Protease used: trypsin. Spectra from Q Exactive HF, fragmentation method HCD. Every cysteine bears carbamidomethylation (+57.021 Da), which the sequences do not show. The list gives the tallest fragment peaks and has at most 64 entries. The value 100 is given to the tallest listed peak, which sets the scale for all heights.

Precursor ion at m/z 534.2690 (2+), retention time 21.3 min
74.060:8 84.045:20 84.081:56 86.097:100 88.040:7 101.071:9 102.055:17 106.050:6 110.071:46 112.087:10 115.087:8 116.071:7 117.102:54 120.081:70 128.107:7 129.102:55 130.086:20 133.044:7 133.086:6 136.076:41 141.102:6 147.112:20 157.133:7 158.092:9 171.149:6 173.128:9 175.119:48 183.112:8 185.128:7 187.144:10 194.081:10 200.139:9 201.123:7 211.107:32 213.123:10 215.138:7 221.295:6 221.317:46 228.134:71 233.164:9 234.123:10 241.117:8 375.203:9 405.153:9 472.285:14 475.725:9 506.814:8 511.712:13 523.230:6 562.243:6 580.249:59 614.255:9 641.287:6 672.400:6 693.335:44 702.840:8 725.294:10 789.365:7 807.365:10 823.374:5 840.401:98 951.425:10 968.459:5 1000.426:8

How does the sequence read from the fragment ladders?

Precursor (2+) at m/z 534.2690: neutral mass 1066.523 Da.

For the y series, read from the C-terminus and start from water plus a proton (19.018):
y1 175.119: +156.101 = R
y? 523.230: +348.111 = an open gap
y? 580.249: +57.019 = G
y? 693.335: +113.086 = L/I
y? 840.401: +147.066 = F
y? 968.459: +128.058 = Q
From the last y ion up to MH+: 99.07 = V

b ladder as read from the N-terminus, with a proton (1.007) as the base:
b2 228.134: +227.127 = possibly A + R, or L/I + N, or Q + V
b3 375.203: +147.069 = F

What the steps support is VQFLG{348.111}R; they leave the rest open. L is written for L/I.

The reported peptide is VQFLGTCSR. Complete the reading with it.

TC(+57.02)S weighs 348.110, for the gap of 348.111.
Total: 1066.523 Da calculated, 1066.523 Da from the precursor.

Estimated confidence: high
Peak labels: 175.119 y1+ +R, 523.230 y4+ +TCS, 580.249 y5+ +G, 693.335 y6+ +L, 840.401 y7+ +F, 968.459 y8+ +Q, 228.134 b2+ +VQ, 375.203 b3+ +F, 158.092 y1-NH3+, 405.153 y3-NH3+, 562.243 y5-H2O+, 823.374 y7-NH3+, 951.425 y8-NH3+, 475.725 y8-H2O++, 211.107 b2-NH3+, 789.365 b7-NH3+, 200.139 a2+, 74.060 Imm-T, 84.045 Imm-Q-NH3, 86.097 Imm-L/I, 101.071 Imm-Q, 112.087 Imm-R-NH3, 120.081 Imm-F, 133.044 Imm-C(cam)